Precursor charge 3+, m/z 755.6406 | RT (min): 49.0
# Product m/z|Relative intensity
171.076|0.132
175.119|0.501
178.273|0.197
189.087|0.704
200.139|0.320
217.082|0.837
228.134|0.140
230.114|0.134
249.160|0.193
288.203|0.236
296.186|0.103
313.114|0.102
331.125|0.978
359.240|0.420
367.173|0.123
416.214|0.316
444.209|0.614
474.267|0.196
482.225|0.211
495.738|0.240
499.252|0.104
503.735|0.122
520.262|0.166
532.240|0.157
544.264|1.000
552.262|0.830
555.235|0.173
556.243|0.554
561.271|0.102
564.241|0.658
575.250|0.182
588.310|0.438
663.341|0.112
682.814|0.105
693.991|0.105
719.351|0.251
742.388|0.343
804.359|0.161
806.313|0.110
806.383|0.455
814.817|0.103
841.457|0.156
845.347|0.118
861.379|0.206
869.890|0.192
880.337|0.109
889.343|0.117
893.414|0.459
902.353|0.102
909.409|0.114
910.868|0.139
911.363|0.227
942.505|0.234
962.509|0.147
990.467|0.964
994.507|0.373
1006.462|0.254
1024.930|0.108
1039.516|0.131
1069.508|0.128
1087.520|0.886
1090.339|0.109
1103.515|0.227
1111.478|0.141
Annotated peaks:
mz,ion
175.119,y1 +R
288.203,y2 +L
359.240,y3 +A
474.267,y4 +D
588.310,y5 +N
719.351,y6 +M
806.383,y7 +S
893.414,y8 +S
990.467,y9 +P
495.738,y9(2+)
1087.520,y10 +P
544.264,y10(2+)
911.363,y16(2+)
217.082,b2 +SE
331.125,b3 +N
444.209,b4 +L
575.250,b5 +M
1069.508,y10-H2O
902.353,y16-H2O(2+)
313.114,b3-H2O
189.087,a2
416.214,a4
200.139,NL-CO internal
228.134,NL internal
Best hit: SENLMDTTM(ox)DPPSSMNDALR and an aluminium ion in place of three protons (+23.958 Da), position not fixed by the fragments
How sure: 0.80
Also possible: SENLM(ox)DTTMDPPSSMNDALR with an aluminium ion in place of three protons (+23.958 Da); the site is not settled - 0.10
Protein match: DNA replication licensing factor MCM7 (MCM7, P38132)
Location: 163-182
Protein's organism: Saccharomyces cerevisiae
Measured neutral mass: 2263.900 Da

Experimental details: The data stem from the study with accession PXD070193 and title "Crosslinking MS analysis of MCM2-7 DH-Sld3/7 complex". Sample: Saccharomyces cerevisiae. The sample: run type: fraction series; material: purified MCM2-7 double hexamer-Sld3/Sld7 protein complex; treatment: BS3 crosslinking; dose: 5 mM BS3; extract: tryptic peptides, size exclusion enriched crosslinked peptides; fraction: SEC fraction 8. The protein sample was treated with trypsin for digestion. Which instrument? Orbitrap Fusion Lumos.